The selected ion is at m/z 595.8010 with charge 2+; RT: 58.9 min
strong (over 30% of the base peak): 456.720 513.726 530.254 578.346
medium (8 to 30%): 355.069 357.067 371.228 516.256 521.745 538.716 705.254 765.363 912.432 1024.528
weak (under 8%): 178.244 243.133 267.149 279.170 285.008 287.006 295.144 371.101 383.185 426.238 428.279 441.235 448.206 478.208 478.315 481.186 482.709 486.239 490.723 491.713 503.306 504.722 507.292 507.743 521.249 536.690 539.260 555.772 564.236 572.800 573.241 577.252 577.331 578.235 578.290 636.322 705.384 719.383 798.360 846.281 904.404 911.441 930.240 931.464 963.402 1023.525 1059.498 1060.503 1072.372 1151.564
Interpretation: HRDNLEFFL
Match probability: 99%
Could also be: none in contention
Theoretical neutral mass: 1189.5880 Da
Error: -0.5 ppm
Share of listed intensity explained: 39%
Bonds covered: 4 of 8
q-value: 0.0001
Taxon: Homo sapiens
Precursor neutral mass: 1189.587 Da
Assignments: y2 at 279.170 | y3 at 426.238 | b5 at 636.322 | b6 at 765.363 | b6++ at 383.185 | b7 at 912.432 | b7++ at 456.720 | b8 at 1059.498 | b8++ at 530.254 | b7-NH3++ at 448.206 | b8-H2O++ at 521.249 | b8-NH3++ at 521.745 | b8 iso1 at 1060.503

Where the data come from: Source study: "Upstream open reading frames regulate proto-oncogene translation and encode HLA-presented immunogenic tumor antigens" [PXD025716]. organism=Homo sapiens. Conditions of this sample: material: CD34-enriched hematopoietic progenitor cells from mobilized blood; clinical group: benign (no hematological malignancy); extract: HLA class I peptides (W6/32 immunoaffinity); method: nano-LC-MS/MS, Orbitrap Fusion Lumos, CID, positive. Enzyme field: none; sample not digested. For these spectra the fragmentation method was CID.